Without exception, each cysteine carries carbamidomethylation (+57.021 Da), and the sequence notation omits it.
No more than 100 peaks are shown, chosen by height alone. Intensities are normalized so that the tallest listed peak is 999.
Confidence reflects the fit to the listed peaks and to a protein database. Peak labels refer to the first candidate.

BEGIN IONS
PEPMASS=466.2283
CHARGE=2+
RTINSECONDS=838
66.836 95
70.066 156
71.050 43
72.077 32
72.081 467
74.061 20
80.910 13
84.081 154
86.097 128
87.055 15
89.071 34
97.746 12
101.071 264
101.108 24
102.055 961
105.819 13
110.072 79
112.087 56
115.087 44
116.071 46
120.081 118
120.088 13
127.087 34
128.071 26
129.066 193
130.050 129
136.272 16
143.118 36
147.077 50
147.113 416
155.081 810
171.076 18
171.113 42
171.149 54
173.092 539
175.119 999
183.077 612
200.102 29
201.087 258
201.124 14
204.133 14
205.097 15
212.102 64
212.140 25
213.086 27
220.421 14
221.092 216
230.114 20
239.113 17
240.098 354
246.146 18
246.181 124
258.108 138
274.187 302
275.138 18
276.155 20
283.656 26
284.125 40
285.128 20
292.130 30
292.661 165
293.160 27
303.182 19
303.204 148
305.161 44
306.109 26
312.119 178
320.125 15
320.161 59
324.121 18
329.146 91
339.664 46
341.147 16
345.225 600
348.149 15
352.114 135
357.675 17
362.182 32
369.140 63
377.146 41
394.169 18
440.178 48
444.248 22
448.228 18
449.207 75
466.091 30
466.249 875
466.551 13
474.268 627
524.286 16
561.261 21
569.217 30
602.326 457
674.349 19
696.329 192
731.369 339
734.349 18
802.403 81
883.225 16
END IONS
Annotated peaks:
mz,ion
72.08,imm. V
101.07,imm. Q
102.06,a1
112.09,imm. R-NH3
143.12,int. AV-CO
171.11,int. AV
173.09,a2
175.12,y1
183.08,b2-H2O
201.09,b2
230.11,int. EQ-CO
240.10,int. EQ-H2O
258.11,int. EQ
274.19,y2
292.66,y5-H2O^2+
293.16,y5-H2O^2+ M+1
312.12,b3-H2O
329.15,int. AEQ
345.23,y3
357.68,y6-NH3^2+
440.18,b4-H2O
474.27,y4
569.22,b5-H2O
602.33,y5
731.37,y6
802.40,y7
Candidates:
1. EAEQEAVR (0.99)
PTMs: none | Explained intensity: 58% | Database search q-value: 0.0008 | From protein: Plectin (PLEC, A0A8I3N0L9) | Residues: 2220-2227 | Taxon: Canis lupus | Stretches of unproven order: none

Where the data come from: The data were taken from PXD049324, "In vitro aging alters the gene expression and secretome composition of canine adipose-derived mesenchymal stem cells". The sample was prepared from Canis lupus familiaris. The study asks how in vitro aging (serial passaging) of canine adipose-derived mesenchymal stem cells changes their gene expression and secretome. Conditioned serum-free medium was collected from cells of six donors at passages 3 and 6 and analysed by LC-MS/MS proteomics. Conditions of this sample: strain: adipose-derived mesenchymal stem cells; material: secretome (conditioned culture medium); health: healthy donor; medium: serum-free DMEM low glucose, 48 h; extract: TCA/deoxycholate protein precipitation, trypsin digest. The digest was prepared with trypsin. Instrument of acquisition: Q Exactive Plus.